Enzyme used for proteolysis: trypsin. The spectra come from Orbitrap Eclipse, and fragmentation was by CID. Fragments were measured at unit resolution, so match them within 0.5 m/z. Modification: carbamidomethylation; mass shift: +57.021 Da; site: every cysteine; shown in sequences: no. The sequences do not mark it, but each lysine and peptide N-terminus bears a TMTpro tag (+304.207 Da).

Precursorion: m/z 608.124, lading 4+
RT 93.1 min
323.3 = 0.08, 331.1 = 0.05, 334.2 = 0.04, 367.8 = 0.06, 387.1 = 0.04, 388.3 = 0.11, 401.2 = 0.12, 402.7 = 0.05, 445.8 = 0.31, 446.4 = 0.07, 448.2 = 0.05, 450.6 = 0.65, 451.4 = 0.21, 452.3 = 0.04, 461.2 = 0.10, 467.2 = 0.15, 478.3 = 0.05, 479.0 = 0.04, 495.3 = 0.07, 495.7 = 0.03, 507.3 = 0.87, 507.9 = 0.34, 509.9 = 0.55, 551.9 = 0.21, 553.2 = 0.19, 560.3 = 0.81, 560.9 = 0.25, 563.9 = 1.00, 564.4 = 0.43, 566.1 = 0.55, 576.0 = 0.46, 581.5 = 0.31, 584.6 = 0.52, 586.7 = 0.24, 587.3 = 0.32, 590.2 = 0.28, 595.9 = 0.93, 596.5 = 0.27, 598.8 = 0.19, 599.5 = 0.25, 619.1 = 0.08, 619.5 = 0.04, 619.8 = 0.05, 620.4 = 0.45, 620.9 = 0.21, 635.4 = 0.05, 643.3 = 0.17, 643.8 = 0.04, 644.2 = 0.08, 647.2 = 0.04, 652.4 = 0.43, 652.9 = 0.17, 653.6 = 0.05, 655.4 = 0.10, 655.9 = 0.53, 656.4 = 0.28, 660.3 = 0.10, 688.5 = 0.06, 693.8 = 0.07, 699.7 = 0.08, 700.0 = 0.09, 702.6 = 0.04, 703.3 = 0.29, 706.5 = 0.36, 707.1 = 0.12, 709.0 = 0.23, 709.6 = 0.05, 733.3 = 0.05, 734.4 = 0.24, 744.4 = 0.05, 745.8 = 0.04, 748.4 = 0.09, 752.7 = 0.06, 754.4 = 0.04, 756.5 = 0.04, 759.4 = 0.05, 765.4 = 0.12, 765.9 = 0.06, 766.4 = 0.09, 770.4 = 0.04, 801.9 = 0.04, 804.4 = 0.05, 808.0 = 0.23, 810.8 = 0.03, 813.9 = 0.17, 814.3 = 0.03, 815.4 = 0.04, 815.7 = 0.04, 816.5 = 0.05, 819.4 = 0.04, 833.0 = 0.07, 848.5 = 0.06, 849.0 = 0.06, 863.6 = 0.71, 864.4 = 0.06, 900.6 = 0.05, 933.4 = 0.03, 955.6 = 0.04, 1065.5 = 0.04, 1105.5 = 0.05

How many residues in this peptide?
Residues: 18.

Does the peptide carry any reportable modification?
Nope.

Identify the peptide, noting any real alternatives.
GPATGIVLLLATQRPDAK (98%)

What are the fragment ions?
445.8 is y5++, 451.4 is y1, 452.3 is y1 13C, 509.9 is y6++, 560.3 is y7++, 563.9 is b9++, 581.5 is y13+++, 595.9 is y8++, 620.4 is b10++, 652.4 is y9++, 655.9 is b11++, 688.5 is b5, 700.0 is y10-H2O++, 706.5 is b12++, 709.0 is y10++, 734.4 is y4, 765.4 is y11++, 900.6 is b7

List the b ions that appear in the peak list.
b5, b7, b9, b10, b11 and b12.

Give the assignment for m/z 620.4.
Assignment for m/z 620.4: b10++, i.e. the first 10 residues (GPATGIVLLL), charge 2+.

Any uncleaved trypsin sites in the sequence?
Missed sites: 0.

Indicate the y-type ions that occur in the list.
y1, y4, y5, y6, y7, y8, y9, y10, y11 and y13.